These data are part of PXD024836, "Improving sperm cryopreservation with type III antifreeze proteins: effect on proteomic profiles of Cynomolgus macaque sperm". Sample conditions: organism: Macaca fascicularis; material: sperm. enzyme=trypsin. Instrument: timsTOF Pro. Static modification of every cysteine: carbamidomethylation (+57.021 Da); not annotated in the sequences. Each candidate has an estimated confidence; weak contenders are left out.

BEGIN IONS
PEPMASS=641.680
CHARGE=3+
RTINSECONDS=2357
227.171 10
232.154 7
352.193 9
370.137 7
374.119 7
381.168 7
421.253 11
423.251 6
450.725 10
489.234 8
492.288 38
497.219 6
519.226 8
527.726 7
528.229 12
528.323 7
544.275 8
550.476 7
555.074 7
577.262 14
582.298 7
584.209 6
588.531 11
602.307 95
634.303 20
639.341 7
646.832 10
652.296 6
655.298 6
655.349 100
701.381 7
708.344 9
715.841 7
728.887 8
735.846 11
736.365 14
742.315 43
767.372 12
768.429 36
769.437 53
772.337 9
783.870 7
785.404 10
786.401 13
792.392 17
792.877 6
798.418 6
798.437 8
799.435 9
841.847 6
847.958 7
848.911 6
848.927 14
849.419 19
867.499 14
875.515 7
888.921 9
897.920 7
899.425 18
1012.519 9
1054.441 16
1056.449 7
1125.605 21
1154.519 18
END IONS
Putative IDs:
* LIILGKDEENPVPDSVGK, highly likely
Modifications: none | Formula: C85H143N21O29 | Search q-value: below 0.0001 | Precursor neutral mass: 1922.018 Da | Residues the ladder does not order: G5-N10, P13-K18
Explained peaks: {"227.17": "b2", "577.26": "y11-NH3^2+", "602.31": "y6", "634.30": "y12-H2O^2+", "701.38": "y7", "735.85": "y14^2+", "783.87": "y15-NH3^2+", "792.39": "y15^2+", "798.44": "y8", "848.93": "y16^2+", "1125.61": "b10"}